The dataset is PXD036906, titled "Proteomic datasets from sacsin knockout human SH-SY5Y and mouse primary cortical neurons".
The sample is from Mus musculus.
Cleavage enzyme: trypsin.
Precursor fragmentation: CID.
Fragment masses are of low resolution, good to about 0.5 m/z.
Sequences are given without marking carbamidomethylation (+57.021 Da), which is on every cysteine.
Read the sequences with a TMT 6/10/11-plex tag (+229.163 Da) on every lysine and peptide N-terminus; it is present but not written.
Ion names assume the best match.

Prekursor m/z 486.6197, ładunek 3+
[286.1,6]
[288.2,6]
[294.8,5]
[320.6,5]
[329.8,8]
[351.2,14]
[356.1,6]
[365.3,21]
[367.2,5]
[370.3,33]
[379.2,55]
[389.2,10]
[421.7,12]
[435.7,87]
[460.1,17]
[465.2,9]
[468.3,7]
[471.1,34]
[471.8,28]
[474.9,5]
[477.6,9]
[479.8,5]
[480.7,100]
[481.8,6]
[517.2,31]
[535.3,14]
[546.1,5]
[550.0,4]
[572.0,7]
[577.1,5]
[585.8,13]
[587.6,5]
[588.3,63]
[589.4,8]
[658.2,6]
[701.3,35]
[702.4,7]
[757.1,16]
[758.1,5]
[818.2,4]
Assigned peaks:
y(2)	288.2
y(5)^2+	294.8
b(4)^2+	329.8
y(6)^2+	351.2
b(1)	367.2
b(5)-H2O^2+	370.3
b(5)^2+	379.2
y(3)	389.2
b(6)^2+	435.7
b(7)^2+	471.1
parent-H2O^3+	480.7
y(4)	517.2
b(8)^2+	535.3
y(10)^2+	546.1
b(9)^2+	585.8
y(5)	588.3
y(5) isotope	589.4
b(4)	658.2
y(6)	701.3
y(6) isotope	702.4
Proposed sequence: HFGSVIAQTIR [99%]
Modified residues: only the fixed ones; Monoisotopic mass: 1456.8353 Da; Precursor error: +1.3 ppm; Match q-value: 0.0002; Source protein: FAS-associated factor 1 (Faf1, P54731); Protein's organism: Mus musculus